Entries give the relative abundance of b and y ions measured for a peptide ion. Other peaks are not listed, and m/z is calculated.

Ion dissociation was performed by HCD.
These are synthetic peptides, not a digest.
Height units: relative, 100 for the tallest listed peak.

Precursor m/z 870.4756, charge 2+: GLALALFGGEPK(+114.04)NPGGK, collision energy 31
147.1128 3 y1
171.1128 11 b2
204.1343 5 y2
242.1499 54 b3
261.1557 7 y3
355.2340 21 b4
358.2085 54 y4
426.2711 57 b5
472.2514 25 y5
499.2567 1 y9(2+)
527.7675 3 y10(2+)
539.3552 19 b6
601.3016 8 y11(2+)
657.8437 8 y12(2+)
686.4236 7 b7
693.3622 7 y13(2+)
714.3893 4 y6
743.4450 3 b8
749.9042 4 y14(2+)
785.4229 2 y15(2+)
800.4665 1 b9
811.4421 88 y7
929.5091 6 b10
940.4847 9 y8
997.5061 28 y9
1054.5276 100 y10
1201.5961 84 y11
1268.6997 2 b12
1314.6801 35 y12
1382.7427 5 b13
1385.7172 20 y13
1498.8013 2 y14

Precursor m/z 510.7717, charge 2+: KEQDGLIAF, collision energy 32
166.0863 100 y1
237.1234 45 y2
258.1448 3 b2
336.1716 2 b6(2+)
386.2034 5 b3
392.7136 1 b7(2+)
501.2303 7 b4
558.2518 9 b5
671.3359 71 b6
784.4199 58 b7
855.4570 19 b8

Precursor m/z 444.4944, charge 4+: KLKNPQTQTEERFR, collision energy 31
175.1190 7 y1
239.6479 5 y3(2+)
242.1863 12 b2
291.1921 12 b5(2+)
304.1692 31 y4(2+)
322.1874 5 y2
347.2014 2 b9(3+)
419.2143 13 y6(2+)
431.2178 25 y10(3+)
483.2436 24 y7(2+)
484.3242 3 b4
511.9305 12 y12(3+)
533.7675 100 y8(2+)
549.6251 11 y13(3+)
597.7968 23 y9(2+)
607.3311 3 y4
646.3231 61 y10(2+)
703.3445 44 y11(2+)

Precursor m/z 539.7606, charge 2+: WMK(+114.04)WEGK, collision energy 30
147.1128 16 y1
204.1343 54 y2
318.1271 7 b2
333.1768 16 y3
381.2007 2 y5(2+)
446.7209 6 y6(2+)
519.2562 57 y4
560.2650 23 b3
746.3443 6 b4
761.3940 100 y5
875.3868 6 b5
892.4346 74 y6

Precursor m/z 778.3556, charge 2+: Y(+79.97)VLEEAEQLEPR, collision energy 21
175.1190 11 y1
272.1717 100 y2
343.1053 40 b2
401.2143 58 y3
456.1894 33 b3
514.2984 21 y4
550.7646 1 y9(2+)
585.2320 28 b4
607.3066 48 y10(2+)
642.3569 20 y5
714.2746 24 b5
771.3995 30 y6
785.3117 17 b6
842.4366 43 y7
914.3543 14 b7
971.4792 53 y8
1042.4128 16 b8
1100.5219 48 y9
1155.4969 39 b9
1213.6060 28 y10
1284.5396 47 b10
1381.5923 1 b11

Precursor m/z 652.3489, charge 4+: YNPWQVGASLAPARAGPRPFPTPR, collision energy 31
175.1190 4 y1
278.1135 25 b2
535.3109 1 y15(3+)
561.2456 1 b4
564.3215 5 y16(3+)
588.0005 7 y17(3+)
607.0077 77 y18(3+)
640.0305 71 y19(3+)
682.7167 100 y20(3+)
710.4020 3 y13(2+)
714.3933 4 y6
744.7432 41 y21(3+)
745.9206 1 y14(2+)
777.0941 96 y22(3+)
788.3726 1 b6
815.1084 3 y23(3+)
845.9786 3 y16(2+)
881.4972 1 y17(2+)
910.0079 5 y18(2+)
959.5421 3 y19(2+)
1023.5714 3 y20(2+)

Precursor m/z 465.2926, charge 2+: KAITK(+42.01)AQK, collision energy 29
147.1128 27 y1
200.1394 12 b2
275.1714 6 y2
313.2234 12 b3
346.2085 13 y3
516.3140 16 y4
584.3766 5 b5
617.3617 41 y5
655.4138 11 b6
730.4457 72 y6
783.4723 13 b7
801.4829 100 y7

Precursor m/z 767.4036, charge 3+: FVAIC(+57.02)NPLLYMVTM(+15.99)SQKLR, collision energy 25
175.1190 2 y1
247.1441 18 b2
318.1812 16 b3
431.2653 4 b4
636.8256 2 y10(2+)
798.4360 18 y13(2+)
855.4575 16 y14(2+)
879.4717 3 y7
935.4728 51 y15(2+)
978.5401 3 y8
992.0148 22 y16(2+)
1027.5334 100 y17(2+)
1077.0676 5 y18(2+)
1109.5806 2 y9
1272.6439 5 y10
1385.7279 2 y11
1595.8647 2 y13

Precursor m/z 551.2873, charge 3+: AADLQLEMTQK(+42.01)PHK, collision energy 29
143.0815 84 b2
147.1128 16 y1
258.1085 100 b3
284.1717 15 y2
340.1979 2 y5(2+)
371.1925 21 b4
381.2245 86 y3
390.7218 10 y6(2+)
456.2420 21 y7(2+)
499.2511 6 b5
520.7633 22 y8(2+)
551.3300 60 y4
577.3054 74 y9(2+)
612.3351 5 b6
641.3347 52 y10(2+)
679.3886 30 y5
697.8766 42 y11(2+)
741.3777 5 b7
755.3901 81 y12(2+)
780.4363 70 y6
790.9087 26 y13(2+)
872.4182 2 b8
911.4767 77 y7
1040.5193 80 y8
1153.6034 49 y9
1281.6620 4 y10